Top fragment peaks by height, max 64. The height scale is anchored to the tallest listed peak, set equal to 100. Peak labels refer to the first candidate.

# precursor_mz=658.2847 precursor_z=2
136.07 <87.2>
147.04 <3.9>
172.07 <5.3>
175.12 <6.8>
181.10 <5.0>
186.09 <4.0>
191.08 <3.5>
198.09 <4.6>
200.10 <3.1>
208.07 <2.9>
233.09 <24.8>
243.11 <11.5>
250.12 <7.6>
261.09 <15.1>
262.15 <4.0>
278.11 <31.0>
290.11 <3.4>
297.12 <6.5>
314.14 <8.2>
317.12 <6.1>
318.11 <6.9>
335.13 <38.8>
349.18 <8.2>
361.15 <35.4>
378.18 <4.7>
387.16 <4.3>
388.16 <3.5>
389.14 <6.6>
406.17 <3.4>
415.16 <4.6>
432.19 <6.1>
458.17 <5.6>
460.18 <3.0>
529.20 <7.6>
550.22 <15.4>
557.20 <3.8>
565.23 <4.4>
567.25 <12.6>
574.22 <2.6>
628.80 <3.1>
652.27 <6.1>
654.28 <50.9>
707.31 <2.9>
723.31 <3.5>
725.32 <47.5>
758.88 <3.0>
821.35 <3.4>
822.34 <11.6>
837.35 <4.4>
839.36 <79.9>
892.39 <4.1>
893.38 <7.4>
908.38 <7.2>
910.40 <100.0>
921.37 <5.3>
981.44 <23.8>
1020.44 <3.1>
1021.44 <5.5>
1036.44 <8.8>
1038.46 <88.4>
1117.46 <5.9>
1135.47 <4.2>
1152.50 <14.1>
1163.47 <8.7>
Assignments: 175.12 (y1), 262.15 (y2), 349.18 (y3), 567.25 (y4), 654.28 (y5), 725.32 (y6), 839.36 (y7), 910.40 (y8), 981.44 (y9), 1038.46 (y10), 1152.50 (y11), 278.11 (b2), 335.13 (b3), 406.17 (b4), 550.22 (y4-NH3), 707.31 (y6-H2O), 821.35 (y7-H2O), 822.34 (y7-NH3), 892.39 (y8-H2O), 893.38 (y8-NH3), 1020.44 (y10-H2O), 1021.44 (y10-NH3), 1135.47 (y11-NH3), 261.09 (b2-NH3), 317.12 (b3-H2O), 318.11 (b3-NH3), 388.16 (b4-H2O), 389.14 (b4-NH3), 460.18 (b5-NH3), 574.22 (b6-NH3), 250.12 (a2), 378.18 (a4), 172.07 (NG internal), 186.09 (AN internal), 200.10 (GAA internal), 243.11 (NGA internal), 314.14 (NGAA internal), 136.07 (imm Y)
Shortlist:
1. YNGAANASW[Dioxidation]SSR: strong
Calculated monoisotopic mass: 1314.5589 Da | Precursor mass error: -3.1 ppm | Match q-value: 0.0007

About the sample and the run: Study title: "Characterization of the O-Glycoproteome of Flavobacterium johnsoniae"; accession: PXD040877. Organism: Flavobacterium johnsoniae UW101. Digestion was done with trypsin. Instrument | Orbitrap Fusion Lumos.